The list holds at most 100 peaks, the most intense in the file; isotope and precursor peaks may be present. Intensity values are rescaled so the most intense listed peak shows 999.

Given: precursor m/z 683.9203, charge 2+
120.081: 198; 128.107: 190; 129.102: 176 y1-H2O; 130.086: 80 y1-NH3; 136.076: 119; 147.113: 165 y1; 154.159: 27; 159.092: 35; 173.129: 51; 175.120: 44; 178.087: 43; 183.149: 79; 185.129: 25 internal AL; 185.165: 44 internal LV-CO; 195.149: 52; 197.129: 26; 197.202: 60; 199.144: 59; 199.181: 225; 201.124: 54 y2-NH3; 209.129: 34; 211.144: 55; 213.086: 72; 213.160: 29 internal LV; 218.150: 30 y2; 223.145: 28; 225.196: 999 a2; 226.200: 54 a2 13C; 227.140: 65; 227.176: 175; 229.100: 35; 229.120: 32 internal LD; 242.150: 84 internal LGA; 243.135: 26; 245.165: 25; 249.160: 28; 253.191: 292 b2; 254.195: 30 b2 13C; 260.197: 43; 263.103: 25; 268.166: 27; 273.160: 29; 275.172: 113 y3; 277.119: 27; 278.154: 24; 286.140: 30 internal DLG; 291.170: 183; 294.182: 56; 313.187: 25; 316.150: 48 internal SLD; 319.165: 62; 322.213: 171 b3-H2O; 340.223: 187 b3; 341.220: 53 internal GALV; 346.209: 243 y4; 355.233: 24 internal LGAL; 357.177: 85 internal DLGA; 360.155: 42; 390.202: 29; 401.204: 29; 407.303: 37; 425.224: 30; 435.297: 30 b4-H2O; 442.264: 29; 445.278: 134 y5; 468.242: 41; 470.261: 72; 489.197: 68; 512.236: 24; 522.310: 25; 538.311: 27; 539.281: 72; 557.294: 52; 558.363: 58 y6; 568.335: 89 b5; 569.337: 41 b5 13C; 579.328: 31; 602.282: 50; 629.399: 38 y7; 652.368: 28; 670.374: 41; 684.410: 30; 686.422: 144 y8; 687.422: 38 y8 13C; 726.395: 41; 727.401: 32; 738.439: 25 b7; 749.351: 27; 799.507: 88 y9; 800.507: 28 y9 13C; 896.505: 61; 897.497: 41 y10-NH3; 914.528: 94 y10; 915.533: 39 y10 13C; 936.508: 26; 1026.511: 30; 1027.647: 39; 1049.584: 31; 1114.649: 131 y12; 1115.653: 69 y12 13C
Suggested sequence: (+26)-LLSLDLGALVAGAK
Confidence in the match: fairly high, 90%
Mass error: +2.1 ppm; Bonds covered: 12 of 13; Protein: Chaperone protein ClpB (clpB, Q73K92); Position in protein: 237-250; Residues whose order the peaks leave open: L1-L2

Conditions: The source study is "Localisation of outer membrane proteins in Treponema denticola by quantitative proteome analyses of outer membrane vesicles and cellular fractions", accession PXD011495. The biological source of the sample is Treponema denticola ATCC 35405. Experimental condition: strain: ATCC 35405. Digestion: trypsin. The measurements used Q Exactive as the mass spectrometer and HCD for fragmentation.